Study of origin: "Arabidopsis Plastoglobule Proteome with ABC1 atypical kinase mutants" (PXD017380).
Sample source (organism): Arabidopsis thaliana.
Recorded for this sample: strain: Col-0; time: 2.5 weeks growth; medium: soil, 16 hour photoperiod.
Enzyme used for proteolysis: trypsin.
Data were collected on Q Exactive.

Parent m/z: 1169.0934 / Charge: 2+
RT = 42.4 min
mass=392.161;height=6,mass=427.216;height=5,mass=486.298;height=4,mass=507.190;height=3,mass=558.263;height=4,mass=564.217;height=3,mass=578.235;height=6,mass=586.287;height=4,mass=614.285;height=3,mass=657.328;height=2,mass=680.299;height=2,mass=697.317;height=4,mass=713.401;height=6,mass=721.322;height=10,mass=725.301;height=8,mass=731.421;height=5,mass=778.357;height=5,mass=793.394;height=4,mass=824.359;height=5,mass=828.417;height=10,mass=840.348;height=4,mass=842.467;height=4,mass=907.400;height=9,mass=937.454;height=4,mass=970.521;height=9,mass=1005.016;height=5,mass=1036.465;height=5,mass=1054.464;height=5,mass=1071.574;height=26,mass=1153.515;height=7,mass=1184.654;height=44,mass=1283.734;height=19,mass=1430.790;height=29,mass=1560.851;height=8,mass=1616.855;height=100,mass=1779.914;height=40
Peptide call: TLDPMYGEFVLTQENIEIPK
Conf.: 99%
Modifications: none; Molecular formula: C106H165N23O34S; Explained intensity: 81%; Cleavages seen: 11 of 19; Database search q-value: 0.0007; Termini: one end was not made by the enzyme
What each peak is: 427.216 is b4 | 486.298 is y4 | 507.190 is int DPMY | 558.263 is b5 | 721.322 is b6 | 725.301 is int PMYGEF | 778.357 is b7 | 842.467 is y7 | 907.400 is b8 | 970.521 is y8 | 1036.465 is b9-H2O | 1054.464 is b9 | 1071.574 is y9 | 1153.515 is b10 | 1184.654 is y10 | 1283.734 is y11 | 1430.790 is y12 | 1616.855 is y14 | 1779.914 is y15